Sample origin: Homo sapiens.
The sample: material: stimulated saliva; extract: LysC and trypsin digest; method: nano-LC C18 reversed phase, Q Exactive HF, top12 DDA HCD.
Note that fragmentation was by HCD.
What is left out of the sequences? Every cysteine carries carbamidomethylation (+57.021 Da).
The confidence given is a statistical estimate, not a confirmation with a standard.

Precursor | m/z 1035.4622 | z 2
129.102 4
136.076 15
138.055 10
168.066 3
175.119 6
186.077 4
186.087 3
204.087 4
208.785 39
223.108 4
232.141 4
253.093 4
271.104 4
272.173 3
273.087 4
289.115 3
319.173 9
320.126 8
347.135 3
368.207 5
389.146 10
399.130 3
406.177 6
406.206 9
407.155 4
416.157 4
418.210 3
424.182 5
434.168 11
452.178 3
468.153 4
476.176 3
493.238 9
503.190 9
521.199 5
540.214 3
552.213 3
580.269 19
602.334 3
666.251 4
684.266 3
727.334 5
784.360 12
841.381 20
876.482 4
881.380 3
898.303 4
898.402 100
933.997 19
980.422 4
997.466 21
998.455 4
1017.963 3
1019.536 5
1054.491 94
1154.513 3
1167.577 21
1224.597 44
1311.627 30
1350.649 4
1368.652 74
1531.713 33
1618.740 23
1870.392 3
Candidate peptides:
#1 GGSSYSYGSGLGVGGGFSSSSGR: confident, 99%
Theoretical neutral mass: 2068.9086 Da
Mass error: +0.6 ppm
Intensity explained: 75%
Bond coverage: 19 of 22
Neutral mass: 2068.910 Da
Residues whose order the peaks leave open: G1-S4
Ions assigned: immonium Y at 136.076, y1 at 175.119, y2 at 232.141, b4-18 at 271.104, b4 at 289.115, y3 at 319.173, y4 at 406.206, a5 at 424.182, b5-18 at 434.168, b5 at 452.178, y5 at 493.238, b6-18 at 521.199, y6 at 580.269, b7-18 at 684.266, y7 at 727.334, y8 at 784.360, y9 at 841.381, y10-17 at 881.380, y10 at 898.402, y11 at 997.466, y12 at 1054.491, b13-18 at 1154.513, y13 at 1167.577, y14 at 1224.597, y15 at 1311.627, y16-18 at 1350.649, y16 at 1368.652, y17 at 1531.713, y18 at 1618.740